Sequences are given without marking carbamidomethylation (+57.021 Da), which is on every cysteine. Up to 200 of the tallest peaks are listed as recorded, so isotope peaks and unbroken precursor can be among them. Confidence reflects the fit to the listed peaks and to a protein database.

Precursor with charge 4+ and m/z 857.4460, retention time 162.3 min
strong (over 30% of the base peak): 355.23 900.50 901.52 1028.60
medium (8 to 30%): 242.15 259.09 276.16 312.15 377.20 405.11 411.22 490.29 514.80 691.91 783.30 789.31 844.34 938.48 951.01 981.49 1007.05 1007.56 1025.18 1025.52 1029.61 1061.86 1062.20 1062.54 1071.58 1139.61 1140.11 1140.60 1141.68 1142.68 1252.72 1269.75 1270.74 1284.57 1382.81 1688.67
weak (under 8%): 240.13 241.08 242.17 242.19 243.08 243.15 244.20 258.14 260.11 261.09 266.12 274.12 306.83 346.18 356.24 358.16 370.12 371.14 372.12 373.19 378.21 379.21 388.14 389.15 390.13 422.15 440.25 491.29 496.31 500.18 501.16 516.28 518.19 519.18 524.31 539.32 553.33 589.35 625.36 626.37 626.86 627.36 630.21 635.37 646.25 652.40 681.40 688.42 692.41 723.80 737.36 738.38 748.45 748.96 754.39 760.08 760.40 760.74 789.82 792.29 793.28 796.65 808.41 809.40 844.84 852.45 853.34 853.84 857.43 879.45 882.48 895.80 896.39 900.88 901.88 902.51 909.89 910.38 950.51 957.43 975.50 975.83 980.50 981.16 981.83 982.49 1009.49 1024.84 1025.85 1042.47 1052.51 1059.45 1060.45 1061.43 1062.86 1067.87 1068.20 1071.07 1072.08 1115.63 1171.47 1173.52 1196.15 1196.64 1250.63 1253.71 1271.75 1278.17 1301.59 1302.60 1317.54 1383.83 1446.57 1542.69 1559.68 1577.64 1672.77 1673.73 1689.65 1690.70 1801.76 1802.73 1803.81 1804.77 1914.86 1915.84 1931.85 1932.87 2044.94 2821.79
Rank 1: ILQMEEEYIHQLCEDIIQLKPDVVITEK - 0.98
Mods: only the fixed ones
Formula: C152H248N36O49S2
Calculated monoisotopic mass: 3425.7462 Da
Precursor mass error: +2.5 ppm
Explained intensity: 58%
Cleavages seen: 18 of 27
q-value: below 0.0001
Source protein: T-complex protein 1 subunit gamma (Cct3, P80318)
Location: 267-294
Species: Mus musculus
Precursor neutral mass: 3425.755 Da
Marked peaks:
900.50	y8
1028.60	y9
355.23	b3
377.20	y3
242.15	int. LQ
1139.61	y19²⁺
1141.68	y10
1140.11	y19²⁺ M+1
1269.75	y11
1252.72	y11-NH3
490.29	y4
1007.05	y17²⁺
1029.61	y9 M+1
411.22	int. PDVV
1025.18	y25³⁺ M+1
276.16	y2
405.11	int. CED
1382.81	y12
1025.52	y25³⁺ M+2
691.91	y12²⁺
1270.74	y11 M+1
259.09	int. EE
312.15	int. PDV
1142.68	y10 M+1
514.80	y9²⁺
981.49	y24³⁺ M+1
1071.58	y18²⁺ M+1
1196.64	y20²⁺ M+1
242.19	int. LK
1024.84	y25³⁺
589.35	y5
1931.85	b15
688.42	y6
748.45	y13²⁺
518.19	int. QMEE
882.48	y8-H2O
260.11	int. QM
258.14	y2-H2O
524.31	int. PDVVI
274.12	int. LC
1072.08	y18²⁺ M+2
981.83	y24³⁺ M+2
372.12	int. MEE-H2O
356.24	b3 M+1
748.96	y13²⁺ M+1
390.13	int. MEE
950.51	y16²⁺
241.08	int. EE-H2O
635.37	y11²⁺
1196.15	y20²⁺
389.15	int. QME
1071.07	y18²⁺
760.40	y19³⁺ M+1
2044.94	b16
981.16	y24³⁺
378.21	y3 M+1
266.12	int. HQ
388.14	int. EEE
626.86	y11-NH3²⁺
373.19	int. LQM
692.41	y12²⁺ M+1
957.43	b15-H2O²⁺
1271.75	y11 M+2
627.36	y11-NH3²⁺ M+1
243.08	int. ME-H2O
261.09	int. ME
491.29	y4 M+1
626.37	y11-H2O²⁺
760.74	y19³⁺ M+2
760.08	y19³⁺
370.12	int. EEE-H2O
440.25	int. KPDV
422.15	int. EEY
371.14	int. QME-H2O
379.21	int. IHQ

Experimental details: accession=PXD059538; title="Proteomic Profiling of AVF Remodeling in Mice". The material is from Mus musculus. Conditions of this sample: material: inferior vena cava tissue; time: postoperative day 7. Proteolytic enzyme: trypsin. Note that the instrument was Q Exactive HF.